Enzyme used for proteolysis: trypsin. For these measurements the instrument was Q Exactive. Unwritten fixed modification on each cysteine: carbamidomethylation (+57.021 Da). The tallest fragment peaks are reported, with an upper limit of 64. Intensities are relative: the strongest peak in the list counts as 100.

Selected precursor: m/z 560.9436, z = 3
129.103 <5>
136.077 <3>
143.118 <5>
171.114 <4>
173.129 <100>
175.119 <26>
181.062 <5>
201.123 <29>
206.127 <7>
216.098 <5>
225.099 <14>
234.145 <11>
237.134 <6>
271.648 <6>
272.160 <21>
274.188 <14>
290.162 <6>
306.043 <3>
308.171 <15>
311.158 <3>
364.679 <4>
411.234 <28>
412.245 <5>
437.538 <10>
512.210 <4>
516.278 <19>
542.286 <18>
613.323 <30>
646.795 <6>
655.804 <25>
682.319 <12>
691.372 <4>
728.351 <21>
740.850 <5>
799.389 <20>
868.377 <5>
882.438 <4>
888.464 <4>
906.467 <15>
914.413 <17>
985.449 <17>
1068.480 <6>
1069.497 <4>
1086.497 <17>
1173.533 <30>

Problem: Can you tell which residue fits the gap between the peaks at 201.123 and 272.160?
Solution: With a residue mass of 71.037, alanine (A) matches the gap of 71.037.

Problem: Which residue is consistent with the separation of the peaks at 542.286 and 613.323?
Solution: For a gap of 71.037, the match is alanine (A), with residue mass 71.037.

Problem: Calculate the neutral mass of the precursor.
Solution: 1679.809 Da. Working: subtract the proton mass 1.00728 from the m/z, then multiply by 3.

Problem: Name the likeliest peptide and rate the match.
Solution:
#1 TVAVHSTADADAMHVR (confidence 0.99)

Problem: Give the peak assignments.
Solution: 143.118 int(VA-CO), 171.114 int(VA), 173.129 a2, 175.119 y1, 201.123 b2, 206.127 y3(2+), 225.099 int(HS), 237.134 int(VH), 271.648 y4(2+), 272.160 b3, 274.188 y2, 308.171 int(AVH), 364.679 y6(2+), 542.286 y4, 613.323 y5, 646.795 y12-H2O(2+), 655.804 y12(2+), 728.351 y6, 740.850 y14(2+), 799.389 y7, 882.438 b9, 914.413 y8, 985.449 y9, 1086.497 y10, 1173.533 y11

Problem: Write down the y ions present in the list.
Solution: y1, y2, y3, y4, y5, y6, y7, y8, y9, y10, y11, y12 and y14.